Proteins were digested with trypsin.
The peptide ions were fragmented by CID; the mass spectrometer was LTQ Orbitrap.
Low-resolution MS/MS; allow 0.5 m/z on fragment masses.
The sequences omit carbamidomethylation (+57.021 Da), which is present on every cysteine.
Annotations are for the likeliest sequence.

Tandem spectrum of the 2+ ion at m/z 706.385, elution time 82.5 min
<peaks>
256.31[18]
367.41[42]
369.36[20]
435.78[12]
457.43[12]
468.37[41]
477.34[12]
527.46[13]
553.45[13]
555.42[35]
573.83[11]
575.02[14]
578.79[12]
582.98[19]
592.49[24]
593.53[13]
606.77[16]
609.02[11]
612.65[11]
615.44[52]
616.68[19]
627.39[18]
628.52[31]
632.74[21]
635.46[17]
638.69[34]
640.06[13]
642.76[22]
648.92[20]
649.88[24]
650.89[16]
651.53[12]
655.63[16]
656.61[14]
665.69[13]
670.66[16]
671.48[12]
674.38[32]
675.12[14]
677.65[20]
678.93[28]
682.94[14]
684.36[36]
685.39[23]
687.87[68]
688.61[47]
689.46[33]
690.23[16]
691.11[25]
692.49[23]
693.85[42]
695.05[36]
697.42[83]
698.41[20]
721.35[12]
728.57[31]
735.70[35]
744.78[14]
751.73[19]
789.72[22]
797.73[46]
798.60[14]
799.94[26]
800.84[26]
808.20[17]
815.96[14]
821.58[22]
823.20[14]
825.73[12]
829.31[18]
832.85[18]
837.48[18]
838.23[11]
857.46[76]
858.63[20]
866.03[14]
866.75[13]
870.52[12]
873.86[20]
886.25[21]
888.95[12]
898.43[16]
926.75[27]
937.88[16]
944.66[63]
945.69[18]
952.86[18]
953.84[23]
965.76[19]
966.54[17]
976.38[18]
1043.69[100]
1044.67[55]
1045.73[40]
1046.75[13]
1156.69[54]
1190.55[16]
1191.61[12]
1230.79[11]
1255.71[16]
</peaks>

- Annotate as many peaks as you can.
  y3 +YGK (367.41), y4 +T (468.37), y5 +F (615.44), y6 +I (728.57), y7 +E (857.46), y8 +W (1043.69), y9 +L (1156.69), y10 +V (1255.71), y10++ (628.52), b3 +GVV (256.31), b4 +L (369.36), b5 +W (555.42), b6 +E (684.36), b8 +IF (944.66), a5 (527.46), precursor-H2O++ (697.42), y7 iso1 (858.63), b8 iso1 (945.69), y8 iso1 (1044.67)

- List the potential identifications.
  GVVLWEIFTYGK
ID confidence: high

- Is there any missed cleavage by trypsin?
  Missed sites: 0.

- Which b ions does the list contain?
  b3, b4, b5, b6 and b8.